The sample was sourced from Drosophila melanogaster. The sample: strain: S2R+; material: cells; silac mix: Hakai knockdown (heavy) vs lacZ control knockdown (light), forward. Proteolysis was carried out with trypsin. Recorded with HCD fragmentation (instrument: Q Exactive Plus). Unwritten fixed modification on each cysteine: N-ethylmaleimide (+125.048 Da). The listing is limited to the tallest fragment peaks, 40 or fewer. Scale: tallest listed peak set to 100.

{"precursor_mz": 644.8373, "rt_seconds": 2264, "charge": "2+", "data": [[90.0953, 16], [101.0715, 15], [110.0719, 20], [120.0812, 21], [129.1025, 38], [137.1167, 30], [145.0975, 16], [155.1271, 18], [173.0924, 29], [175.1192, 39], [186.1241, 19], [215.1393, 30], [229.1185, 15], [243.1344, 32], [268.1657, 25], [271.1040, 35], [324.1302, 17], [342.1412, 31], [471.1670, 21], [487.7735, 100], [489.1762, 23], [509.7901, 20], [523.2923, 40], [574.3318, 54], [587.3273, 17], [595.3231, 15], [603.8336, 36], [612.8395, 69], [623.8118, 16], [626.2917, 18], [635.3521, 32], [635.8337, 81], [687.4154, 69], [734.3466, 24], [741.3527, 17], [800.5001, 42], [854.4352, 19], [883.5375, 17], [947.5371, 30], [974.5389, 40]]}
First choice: [Acetyl]-GGNAM[Oxidation]IIAEAKR
Certainty: likely
Labelled peaks: 175.12: y1, 271.10: b3, 324.13: b4-H2O, 342.14: b4, 471.17: b5-H2O, 489.18: b5, 509.79: y9^2+, 574.33: y5, 595.32: y11^2+, 612.84: prec-CH4SO^2+, 635.83: prec-H2O^2+, 687.42: y6, 800.50: y7, 883.54: y8-CH4SO, 947.54: y8